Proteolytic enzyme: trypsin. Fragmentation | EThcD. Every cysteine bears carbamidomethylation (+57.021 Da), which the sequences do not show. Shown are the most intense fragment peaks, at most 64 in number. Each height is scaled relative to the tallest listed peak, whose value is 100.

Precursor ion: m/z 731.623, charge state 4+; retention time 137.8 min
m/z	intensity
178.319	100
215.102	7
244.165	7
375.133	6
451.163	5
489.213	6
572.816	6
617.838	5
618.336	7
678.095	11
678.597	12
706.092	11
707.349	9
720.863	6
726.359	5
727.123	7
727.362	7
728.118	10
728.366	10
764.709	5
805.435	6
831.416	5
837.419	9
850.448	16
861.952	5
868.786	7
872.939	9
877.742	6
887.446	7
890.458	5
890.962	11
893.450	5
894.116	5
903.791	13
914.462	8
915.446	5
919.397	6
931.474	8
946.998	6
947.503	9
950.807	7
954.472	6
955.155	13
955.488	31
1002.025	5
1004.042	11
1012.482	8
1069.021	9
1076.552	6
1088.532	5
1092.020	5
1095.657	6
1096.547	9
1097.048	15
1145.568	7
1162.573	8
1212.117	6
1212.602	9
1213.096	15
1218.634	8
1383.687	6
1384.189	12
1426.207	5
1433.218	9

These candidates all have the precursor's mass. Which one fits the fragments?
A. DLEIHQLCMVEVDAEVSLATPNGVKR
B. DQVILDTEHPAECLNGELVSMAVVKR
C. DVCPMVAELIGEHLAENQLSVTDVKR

DVCPMVAELIGEHLAENQLSVTDVKR, choice C.

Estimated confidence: almost certain
Marked peaks:
850.448,y23^3+
1213.096,c22^2+ M+1
903.791,y24^3+
1384.189,c25^2+ M+1
678.095,y24^4+
1212.602,c22^2+
947.503,z17^2+ M+1
1069.021,c19^2+
1218.634,z22^2+
931.474,z25^3+
1012.482,c18^2+
727.123,parent-H2O^4+
727.362,parent-NH3^4+
1145.568,c10
215.102,b2
375.133,b3
1383.687,c25^2+
946.998,z17^2+
919.397,c8
489.213,c4
805.435,y14^2+
890.458,z16^2+
861.952,z15^2+